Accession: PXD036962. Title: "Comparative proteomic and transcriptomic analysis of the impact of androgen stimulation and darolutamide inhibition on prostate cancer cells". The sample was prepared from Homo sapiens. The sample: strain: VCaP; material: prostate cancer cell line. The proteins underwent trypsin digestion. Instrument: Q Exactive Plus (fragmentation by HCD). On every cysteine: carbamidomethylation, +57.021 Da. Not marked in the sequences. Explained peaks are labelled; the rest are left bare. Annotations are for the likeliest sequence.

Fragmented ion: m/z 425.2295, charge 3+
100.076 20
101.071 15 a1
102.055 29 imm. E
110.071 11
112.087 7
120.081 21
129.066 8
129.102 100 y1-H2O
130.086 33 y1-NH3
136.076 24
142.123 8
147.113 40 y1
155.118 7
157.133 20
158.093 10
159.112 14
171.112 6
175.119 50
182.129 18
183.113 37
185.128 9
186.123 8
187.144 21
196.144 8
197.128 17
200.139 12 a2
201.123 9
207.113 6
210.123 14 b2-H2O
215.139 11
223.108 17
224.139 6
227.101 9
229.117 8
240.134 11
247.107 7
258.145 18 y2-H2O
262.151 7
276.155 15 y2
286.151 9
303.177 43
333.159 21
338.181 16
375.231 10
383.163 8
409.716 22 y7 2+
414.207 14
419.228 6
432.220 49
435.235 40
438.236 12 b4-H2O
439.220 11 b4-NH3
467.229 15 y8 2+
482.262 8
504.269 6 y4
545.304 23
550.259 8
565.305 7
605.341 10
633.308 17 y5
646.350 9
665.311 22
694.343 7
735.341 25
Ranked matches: {"QVLDGKEEVEK": 0.90}
Mods: none | Molecular formula: C54H92N14O21 | Error: +8.3 ppm | Share of listed intensity explained: 32% | Cleavages seen: 6 of 10 | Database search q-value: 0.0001 | From protein: TATA element modulatory factor (TMF1, P82094) | Taxon: Homo sapiens | Residues the ladder does not order: Q1-L3, G5-K6, E8-V9